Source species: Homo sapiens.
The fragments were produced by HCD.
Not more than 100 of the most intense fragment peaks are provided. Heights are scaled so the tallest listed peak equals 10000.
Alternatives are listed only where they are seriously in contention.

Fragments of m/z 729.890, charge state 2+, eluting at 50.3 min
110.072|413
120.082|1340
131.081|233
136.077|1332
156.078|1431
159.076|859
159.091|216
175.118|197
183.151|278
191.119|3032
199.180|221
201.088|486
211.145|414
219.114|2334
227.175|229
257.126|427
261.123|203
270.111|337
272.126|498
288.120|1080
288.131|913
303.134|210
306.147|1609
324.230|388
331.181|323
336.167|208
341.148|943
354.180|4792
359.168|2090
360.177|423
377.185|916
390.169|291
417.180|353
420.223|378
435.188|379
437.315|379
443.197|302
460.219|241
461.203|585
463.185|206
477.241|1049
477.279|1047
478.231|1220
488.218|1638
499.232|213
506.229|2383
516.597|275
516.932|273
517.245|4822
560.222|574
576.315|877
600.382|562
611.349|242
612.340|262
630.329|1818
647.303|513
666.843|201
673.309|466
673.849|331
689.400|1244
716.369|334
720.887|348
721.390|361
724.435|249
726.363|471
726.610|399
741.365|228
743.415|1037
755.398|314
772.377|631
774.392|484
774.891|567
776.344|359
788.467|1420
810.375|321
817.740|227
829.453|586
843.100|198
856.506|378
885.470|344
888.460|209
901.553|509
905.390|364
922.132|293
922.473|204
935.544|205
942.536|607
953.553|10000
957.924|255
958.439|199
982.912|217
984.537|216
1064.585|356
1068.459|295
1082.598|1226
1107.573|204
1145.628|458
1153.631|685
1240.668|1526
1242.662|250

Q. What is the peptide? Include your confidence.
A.
1. AFSAEPLLIYPTH - 99%

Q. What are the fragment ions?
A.
110.072	imm. H
120.082	imm. F
131.081	int SA-CO
136.077	imm. Y
156.078	y1
159.076	int SA
183.151	int PL-CO
191.119	a2
199.180	int LL-CO
201.088	int AE
211.145	int PL
219.114	b2
227.175	int LL
257.126	y2
270.111	int SAE-H2O
288.120	int SAE
306.147	b3
324.230	int PLL
336.167	y3-H2O
354.180	y3
377.185	b4
435.188	int FSAE
437.315	int PLLI
477.279	y8²⁺
478.231	a5
488.218	b5-H2O
499.232	y4-H2O
506.229	b5
517.245	y4
600.382	int PLLIY
630.329	y5
716.369	b7
720.887	precursor-H2O²⁺
721.390	precursor-H2O²⁺ 13C
743.415	y6
829.453	b8
856.506	y7
935.544	y8-H2O
942.536	b9
953.553	y8
1064.585	y9-H2O
1082.598	y9
1153.631	y10
1240.668	y11

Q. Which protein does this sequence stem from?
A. Procollagen galactosyltransferase 2 (COLGALT2, Q8IYK4), residues 549 to 561.